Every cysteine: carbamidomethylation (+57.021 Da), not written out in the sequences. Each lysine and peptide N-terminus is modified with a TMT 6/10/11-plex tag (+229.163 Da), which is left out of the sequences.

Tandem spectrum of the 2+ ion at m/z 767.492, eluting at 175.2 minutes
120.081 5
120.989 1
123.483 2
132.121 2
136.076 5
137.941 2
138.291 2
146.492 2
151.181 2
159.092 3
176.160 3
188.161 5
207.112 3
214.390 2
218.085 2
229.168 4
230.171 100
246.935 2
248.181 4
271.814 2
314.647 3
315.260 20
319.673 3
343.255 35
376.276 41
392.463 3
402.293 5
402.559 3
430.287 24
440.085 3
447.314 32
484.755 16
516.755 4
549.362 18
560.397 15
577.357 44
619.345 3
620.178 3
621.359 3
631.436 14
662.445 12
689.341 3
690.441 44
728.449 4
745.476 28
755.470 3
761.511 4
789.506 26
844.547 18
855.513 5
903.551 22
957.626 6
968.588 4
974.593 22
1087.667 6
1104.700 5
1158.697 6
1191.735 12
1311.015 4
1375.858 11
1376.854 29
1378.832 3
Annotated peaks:
mz,ion
376.276,y1
447.314,y2
560.397,y3
631.436,y4
745.476,y5
844.547,y6
957.626,y7
1104.700,y8
1191.735,y9
343.255,b1
430.287,b2
577.357,b3
690.441,b4
789.506,b5
903.551,b6
974.593,b7
1087.667,b8
728.449,y5-NH3
315.260,a1
402.293,a2
549.362,a3
662.445,a4
761.511,a5
120.081,immonium F
230.171,tag ion
Shortlist:
1. LSFLVNALAK (99%)
Backbone bonds with an ion: 9 of 9
From protein: BPI fold-containing family B member 1 (BPIFB1, Q8TDL5)
Location: 173-182
Protein's organism: Homo sapiens
Observed mass: 1532.969 Da
Order taken from the database: none

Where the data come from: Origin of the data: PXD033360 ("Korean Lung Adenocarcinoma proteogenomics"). The biological source of the sample is Homo sapiens. The protein sample was treated with trypsin for digestion. Acquisition details: instrument Q Exactive, fragmentation HCD.